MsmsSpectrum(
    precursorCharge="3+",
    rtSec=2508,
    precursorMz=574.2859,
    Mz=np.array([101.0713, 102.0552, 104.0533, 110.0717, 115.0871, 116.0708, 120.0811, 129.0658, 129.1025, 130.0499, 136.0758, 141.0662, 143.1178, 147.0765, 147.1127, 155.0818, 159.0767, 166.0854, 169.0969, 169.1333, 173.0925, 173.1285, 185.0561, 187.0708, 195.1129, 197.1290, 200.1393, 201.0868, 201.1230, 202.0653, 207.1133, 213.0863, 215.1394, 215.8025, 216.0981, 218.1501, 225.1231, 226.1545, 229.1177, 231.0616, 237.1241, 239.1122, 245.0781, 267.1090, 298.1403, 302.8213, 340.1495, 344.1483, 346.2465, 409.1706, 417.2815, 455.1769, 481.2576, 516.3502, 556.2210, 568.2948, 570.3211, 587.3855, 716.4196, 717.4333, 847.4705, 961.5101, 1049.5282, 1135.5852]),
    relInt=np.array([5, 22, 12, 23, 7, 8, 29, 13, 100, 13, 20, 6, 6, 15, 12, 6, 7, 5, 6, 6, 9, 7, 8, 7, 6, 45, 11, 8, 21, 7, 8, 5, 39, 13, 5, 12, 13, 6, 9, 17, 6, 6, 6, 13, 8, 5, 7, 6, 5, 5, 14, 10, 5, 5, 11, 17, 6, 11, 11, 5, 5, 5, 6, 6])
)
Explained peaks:
ion	m/z
y1 +K	147.11
y2 +A	218.15
y3 +K	346.25
y4 +A	417.28
y5 +V	516.35
y6 +A	587.39
y7 +E	716.42
y8 +M	847.47
y9 +N	961.51
y9^2+	481.26
y11 +SS	1135.59
y11^2+	568.29
y1-H2O	129.10
y2-H2O	200.14
y2-NH3	201.12
b2-H2O	225.12
b3-H2O	340.15
b4-H2O	455.18
a1	102.06
a2	215.14
imm(M)	104.05
Best hit: EIDDLSSNMEAVAKAK, near certain, 99%
Mods: none | Chemical formula: C71H121N19O28S | Monoisotopic mass: 1719.8349 Da | Precursor mass error: +0.6 ppm | Intensity explained: 45% | Bond coverage: 10 of 15 | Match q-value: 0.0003

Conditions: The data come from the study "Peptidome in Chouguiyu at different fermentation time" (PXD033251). The sample was sourced from Siniperca chuatsi. Sample conditions: material: fermented fish (Chouguiyu); treatment: spontaneous fermentation; time: 8 days fermentation; extract: peptide extract (0.01 M HCl, ethanol deproteinised). Which protease was used? None; the peptides were measured undigested. The instrument in this experiment was Q Exactive HF; ions were fragmented by HCD.